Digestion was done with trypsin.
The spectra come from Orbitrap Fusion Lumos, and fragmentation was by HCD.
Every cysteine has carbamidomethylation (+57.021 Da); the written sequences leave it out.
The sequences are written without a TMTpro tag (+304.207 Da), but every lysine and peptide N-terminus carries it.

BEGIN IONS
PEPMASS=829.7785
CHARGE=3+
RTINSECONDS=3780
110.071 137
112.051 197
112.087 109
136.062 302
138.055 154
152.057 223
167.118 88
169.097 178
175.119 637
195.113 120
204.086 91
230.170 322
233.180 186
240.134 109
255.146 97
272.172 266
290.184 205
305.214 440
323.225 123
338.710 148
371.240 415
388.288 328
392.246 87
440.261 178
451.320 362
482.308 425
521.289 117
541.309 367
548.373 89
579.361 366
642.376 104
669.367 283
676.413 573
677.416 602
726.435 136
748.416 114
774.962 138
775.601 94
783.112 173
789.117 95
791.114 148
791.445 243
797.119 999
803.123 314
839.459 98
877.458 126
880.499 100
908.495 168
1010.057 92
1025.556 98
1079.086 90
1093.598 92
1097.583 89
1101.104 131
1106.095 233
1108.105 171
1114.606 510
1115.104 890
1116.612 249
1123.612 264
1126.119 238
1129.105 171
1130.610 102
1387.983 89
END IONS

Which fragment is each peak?
112.087 Imm-R-NH3; 175.119 y_1; 305.214 intact tag; 371.240 y_3; 392.246 b_1; 440.261 y_4-H3PO4; 521.289 b_2; 748.416 b_4; 797.119 precursor-H3PO4³⁺; 877.458 b_5; 1010.057 b_12-H3PO4²⁺

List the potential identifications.
SELNEIKENQRS[+79.9663]PVR
How sure: 0.99

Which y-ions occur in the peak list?
y1 and y3.

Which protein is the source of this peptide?
Peptidyl-prolyl cis-trans isomerase G (PPIG, Q13427), residues 386 to 400.